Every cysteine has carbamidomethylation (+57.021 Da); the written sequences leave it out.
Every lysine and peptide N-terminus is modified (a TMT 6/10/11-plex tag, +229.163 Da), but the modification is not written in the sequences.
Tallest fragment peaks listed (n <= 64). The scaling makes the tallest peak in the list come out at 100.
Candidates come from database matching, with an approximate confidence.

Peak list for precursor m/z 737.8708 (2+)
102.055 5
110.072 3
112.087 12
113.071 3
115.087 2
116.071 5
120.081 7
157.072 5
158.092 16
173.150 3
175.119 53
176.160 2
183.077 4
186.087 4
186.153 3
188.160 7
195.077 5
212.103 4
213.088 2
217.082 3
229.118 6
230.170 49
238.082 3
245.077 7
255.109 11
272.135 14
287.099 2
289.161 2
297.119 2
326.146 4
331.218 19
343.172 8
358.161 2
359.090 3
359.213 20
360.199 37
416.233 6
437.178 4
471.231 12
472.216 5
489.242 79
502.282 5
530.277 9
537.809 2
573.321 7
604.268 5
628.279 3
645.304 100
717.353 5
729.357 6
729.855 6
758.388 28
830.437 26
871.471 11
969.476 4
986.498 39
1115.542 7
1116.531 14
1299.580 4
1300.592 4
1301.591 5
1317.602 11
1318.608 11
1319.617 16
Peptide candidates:
  EGNDILDEANR - 0.99
Formula: C57[13C]4H100N17[15N]O24
Explained intensity: 81%
Backbone bonds with an ion: 10 of 10
Marked peaks: {"immonium E": 102.06, "immonium R-NH3": 112.09, "y1-NH3": 158.09, "y1": 175.12, "int(AN)": 186.09, "int(DE-CO)": 217.08, "int(DI)": 229.12, "cleaved tag": 230.17, "int(DE)": 245.08, "y2-NH3": 272.14, "int(GND)": 287.10, "y2": 289.16, "a1": 331.22, "y3-NH3": 343.17, "int(LDE)": 358.16, "b1": 359.21, "y3": 360.20, "b2": 416.23, "y4-H2O": 471.23, "y4-NH3": 472.22, "y4": 489.24, "a3": 502.28, "b3": 530.28, "y5": 604.27, "b4-NH3": 628.28, "b4": 645.30, "y6": 717.35, "precursor-NH3^2+": 729.36, "precursor-NH3^2+ 13C": 729.86, "b5": 758.39, "y7": 830.44, "b6": 871.47, "b7-NH3": 969.48, "b7": 986.50, "b8": 1115.54, "y10": 1116.53}

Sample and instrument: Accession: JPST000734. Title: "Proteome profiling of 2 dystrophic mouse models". Organism: Mus musculus. Sample details: strain: C57BL/6 background; material: tibialis anterior muscle; health: mixed: healthy and Duchenne muscular dystrophy models; multiplexed genotypes: wild type, mdx, mdx52 (3 mice each); fraction: IEF fraction 08. The digestion used trypsin. Instrument used: Q Exactive. Fragmentation used: HCD.